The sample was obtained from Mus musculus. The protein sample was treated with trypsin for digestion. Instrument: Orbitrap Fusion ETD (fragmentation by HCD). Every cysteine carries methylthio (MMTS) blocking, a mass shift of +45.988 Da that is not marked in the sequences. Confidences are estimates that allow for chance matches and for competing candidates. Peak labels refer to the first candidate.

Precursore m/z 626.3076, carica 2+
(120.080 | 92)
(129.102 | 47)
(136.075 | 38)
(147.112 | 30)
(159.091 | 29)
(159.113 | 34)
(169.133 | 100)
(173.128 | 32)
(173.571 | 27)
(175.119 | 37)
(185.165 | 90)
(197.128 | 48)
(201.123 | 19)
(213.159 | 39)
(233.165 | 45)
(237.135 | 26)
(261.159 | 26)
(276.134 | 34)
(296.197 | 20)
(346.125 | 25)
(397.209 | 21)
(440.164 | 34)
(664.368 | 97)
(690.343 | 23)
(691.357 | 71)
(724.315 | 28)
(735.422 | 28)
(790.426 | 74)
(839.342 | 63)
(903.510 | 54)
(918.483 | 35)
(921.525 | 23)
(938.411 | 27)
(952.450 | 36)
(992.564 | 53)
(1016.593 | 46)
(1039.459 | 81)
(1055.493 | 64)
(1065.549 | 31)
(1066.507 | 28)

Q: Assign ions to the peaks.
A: 129.102 y1-H2O | 147.112 y1 | 185.165 a2 | 213.159 b2 | 296.197 b3-H2O | 440.164 y4 | 724.315 y7 | 839.342 y8 | 938.411 y9 | 1039.459 y10

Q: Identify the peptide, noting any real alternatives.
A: VITVDGNICSGK
Match confidence: 99%
Looks chimeric with: SVFQVSQMVAR, 2+, precursor 626.33. Ions: 175.119 y1 | 691.357 y6 | 790.426 y7 | 918.483 y8 | 1065.549 y9